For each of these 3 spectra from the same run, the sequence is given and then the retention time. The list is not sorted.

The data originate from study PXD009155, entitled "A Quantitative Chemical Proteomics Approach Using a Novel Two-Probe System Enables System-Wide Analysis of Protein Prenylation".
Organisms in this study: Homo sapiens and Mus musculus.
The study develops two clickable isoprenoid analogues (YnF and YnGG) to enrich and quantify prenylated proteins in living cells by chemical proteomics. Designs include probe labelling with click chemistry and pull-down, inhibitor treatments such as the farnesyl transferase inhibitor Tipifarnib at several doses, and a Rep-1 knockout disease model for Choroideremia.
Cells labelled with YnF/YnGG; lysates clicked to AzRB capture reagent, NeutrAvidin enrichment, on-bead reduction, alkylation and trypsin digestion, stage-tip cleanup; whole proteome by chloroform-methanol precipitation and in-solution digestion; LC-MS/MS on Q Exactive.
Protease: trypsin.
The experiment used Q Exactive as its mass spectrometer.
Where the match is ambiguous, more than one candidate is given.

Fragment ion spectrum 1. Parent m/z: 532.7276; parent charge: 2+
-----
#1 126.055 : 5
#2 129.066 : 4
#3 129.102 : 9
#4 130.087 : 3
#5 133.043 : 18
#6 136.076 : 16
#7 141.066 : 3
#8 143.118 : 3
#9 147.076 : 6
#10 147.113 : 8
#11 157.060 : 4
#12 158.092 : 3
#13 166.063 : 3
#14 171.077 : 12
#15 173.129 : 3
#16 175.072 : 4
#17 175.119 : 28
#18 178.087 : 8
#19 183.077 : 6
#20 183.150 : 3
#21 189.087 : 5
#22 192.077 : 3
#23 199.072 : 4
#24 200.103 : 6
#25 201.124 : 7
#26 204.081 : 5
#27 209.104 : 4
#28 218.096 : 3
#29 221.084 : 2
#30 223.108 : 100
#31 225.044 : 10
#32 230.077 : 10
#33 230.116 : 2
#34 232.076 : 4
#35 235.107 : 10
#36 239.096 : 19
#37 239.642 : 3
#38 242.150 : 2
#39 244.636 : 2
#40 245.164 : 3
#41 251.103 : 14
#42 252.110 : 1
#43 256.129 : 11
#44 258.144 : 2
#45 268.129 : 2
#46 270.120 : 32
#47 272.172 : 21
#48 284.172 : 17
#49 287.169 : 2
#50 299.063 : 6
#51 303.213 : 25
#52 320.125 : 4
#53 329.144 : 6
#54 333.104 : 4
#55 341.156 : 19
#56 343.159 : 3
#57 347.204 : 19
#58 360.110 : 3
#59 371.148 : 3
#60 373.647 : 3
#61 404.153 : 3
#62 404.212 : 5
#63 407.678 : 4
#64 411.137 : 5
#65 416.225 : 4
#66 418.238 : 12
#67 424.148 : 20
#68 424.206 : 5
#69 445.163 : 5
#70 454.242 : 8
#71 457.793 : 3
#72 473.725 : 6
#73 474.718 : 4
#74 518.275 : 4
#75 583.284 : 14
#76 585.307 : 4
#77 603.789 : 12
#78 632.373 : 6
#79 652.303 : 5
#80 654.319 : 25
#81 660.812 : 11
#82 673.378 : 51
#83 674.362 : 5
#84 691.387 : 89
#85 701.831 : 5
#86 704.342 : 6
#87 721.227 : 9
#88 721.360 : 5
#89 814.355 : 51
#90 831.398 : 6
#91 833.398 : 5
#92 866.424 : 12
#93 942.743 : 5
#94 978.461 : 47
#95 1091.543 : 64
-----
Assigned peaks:
133.043 Imm-C(cam)
136.076 Imm-Y
223.108 a2
251.103 b2
252.110 y2-H2O
270.120 y2
341.156 y3
407.678 y7^2+
411.137 b3
454.242 y4
583.284 y5
654.319 y6
814.355 y7
Call: SYC(cam)AEIAHN (confident)
RT: 26.3 min

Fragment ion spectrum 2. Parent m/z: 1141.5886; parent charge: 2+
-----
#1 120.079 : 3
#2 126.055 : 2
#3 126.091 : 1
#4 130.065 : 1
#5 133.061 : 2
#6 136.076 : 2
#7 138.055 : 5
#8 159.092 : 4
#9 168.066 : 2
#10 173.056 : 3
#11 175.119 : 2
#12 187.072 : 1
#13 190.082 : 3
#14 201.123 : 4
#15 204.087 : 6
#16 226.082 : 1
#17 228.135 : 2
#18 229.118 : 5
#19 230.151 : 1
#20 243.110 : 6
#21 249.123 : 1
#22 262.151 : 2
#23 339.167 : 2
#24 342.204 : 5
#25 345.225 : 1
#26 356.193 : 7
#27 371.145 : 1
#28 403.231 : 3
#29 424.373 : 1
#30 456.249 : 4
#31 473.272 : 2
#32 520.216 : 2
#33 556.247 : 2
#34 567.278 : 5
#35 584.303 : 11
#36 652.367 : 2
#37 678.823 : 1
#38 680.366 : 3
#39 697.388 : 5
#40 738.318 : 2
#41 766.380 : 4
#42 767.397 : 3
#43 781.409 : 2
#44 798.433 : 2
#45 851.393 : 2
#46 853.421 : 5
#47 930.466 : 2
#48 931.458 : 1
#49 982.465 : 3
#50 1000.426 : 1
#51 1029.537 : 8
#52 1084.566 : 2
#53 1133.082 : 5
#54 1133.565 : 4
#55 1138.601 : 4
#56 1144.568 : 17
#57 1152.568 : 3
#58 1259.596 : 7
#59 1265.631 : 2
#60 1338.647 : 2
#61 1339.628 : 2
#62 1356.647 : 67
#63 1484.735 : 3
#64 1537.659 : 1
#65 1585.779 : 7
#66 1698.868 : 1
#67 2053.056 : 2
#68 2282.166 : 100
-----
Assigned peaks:
120.079 Imm-F
136.076 Imm-Y
175.119 y1
201.123 a2
228.135 LN internal
229.118 b2
230.151 TK internal
243.110 NQ internal
262.151 y2
342.204 b3
356.193 LNQ internal
456.249 b4
567.278 b5-NH3
584.303 b5
678.823 y12^2+
680.366 y6
697.388 b6
767.397 y7
781.409 b7-NH3
798.433 b7
930.466 y8
1029.537 y9
1133.082 p-NH3^2+
1138.601 b10
1144.568 y10
1259.596 y11
1338.647 y12-H2O
1339.628 y12-NH3
1356.647 y12
1484.735 y13
1585.779 y14
1698.868 y15
2282.166 p
Call: DILNQITKPN(deam)DVYSFSLASR (confident)
RT: 79.6 min

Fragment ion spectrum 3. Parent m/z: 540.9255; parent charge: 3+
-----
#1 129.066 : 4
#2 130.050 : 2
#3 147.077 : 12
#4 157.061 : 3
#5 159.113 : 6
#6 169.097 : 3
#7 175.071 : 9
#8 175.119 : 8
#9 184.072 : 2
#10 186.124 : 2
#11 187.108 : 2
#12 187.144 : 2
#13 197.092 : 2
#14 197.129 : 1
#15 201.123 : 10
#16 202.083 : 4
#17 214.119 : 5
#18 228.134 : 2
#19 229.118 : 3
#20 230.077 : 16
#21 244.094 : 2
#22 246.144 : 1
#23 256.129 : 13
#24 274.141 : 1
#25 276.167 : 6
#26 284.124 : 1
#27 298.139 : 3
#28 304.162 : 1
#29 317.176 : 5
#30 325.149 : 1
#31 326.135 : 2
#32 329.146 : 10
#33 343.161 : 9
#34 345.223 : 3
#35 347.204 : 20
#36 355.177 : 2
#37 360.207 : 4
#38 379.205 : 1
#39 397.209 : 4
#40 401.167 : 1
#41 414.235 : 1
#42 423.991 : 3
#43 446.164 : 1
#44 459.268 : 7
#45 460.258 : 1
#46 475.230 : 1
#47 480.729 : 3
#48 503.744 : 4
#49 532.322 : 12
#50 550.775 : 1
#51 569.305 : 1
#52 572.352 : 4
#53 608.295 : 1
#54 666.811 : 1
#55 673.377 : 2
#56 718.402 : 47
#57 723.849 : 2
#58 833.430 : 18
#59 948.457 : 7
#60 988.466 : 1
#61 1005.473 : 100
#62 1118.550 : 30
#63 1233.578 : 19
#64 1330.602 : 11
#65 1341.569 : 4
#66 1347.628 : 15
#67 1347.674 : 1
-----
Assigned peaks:
147.077 a2
157.061 b2-H2O
159.113 SV-CO internal
169.097 SV-H2O internal
175.071 b2
175.119 y1
186.124 VN-CO internal
187.108 SV internal
201.123 DI-CO internal
202.083 ND-CO internal
214.119 VN internal
229.118 DI internal
230.077 ND internal
246.144 a3
256.129 b3-H2O
274.141 b3
276.167 y2
329.146 VND internal
343.161 NDI internal
347.204 y3
401.167 DIGD internal
532.322 y4
550.775 y9-H2O^2+
608.295 y10-H2O^2+
718.402 y5
723.849 y12^2+
833.430 y6
948.457 y7
988.466 y8-NH3
1005.473 y8
1118.550 y9
1233.578 y10
1330.602 y11-NH3
1347.628 y11
Call: SSVNDIGDDWK(cam)ATR (probable)
RT: 39.4 min